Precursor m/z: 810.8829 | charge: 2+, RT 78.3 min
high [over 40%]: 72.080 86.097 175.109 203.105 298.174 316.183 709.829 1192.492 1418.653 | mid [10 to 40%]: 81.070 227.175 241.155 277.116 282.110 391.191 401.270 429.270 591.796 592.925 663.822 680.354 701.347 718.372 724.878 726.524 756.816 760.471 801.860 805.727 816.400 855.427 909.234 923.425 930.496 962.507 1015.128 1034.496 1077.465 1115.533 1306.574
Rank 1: TTLLDDFNFYESR
Estimated probability: 0.90
Elemental formula: C73H105N17O25 | Calculated mass: 1619.7468 Da | Matched intensity: 51% | Protein: YTH domain-containing family protein (L484_018461, W9QDD6) | Order not fixed by the main ion series: D6-Y10, E11-R13
Peak assignments:
y3: 391.191
y8: 1077.465
y9: 1192.492
y11: 1418.653
y11++: 709.829
b2: 203.105
b3: 316.183
b4: 429.270
b3-H2O: 298.174
a2: 175.109
prec-H2O++: 801.860
internal LL: 227.175
imm(L/I): 86.097

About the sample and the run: The sample material stems from Morus alba. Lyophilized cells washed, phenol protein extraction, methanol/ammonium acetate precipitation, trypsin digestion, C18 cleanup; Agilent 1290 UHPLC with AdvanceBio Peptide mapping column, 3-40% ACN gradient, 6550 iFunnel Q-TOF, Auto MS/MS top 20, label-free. Protein digestion was performed with trypsin. These are CID spectra acquired on 6550 iFunnel Q-TOF LC/MS.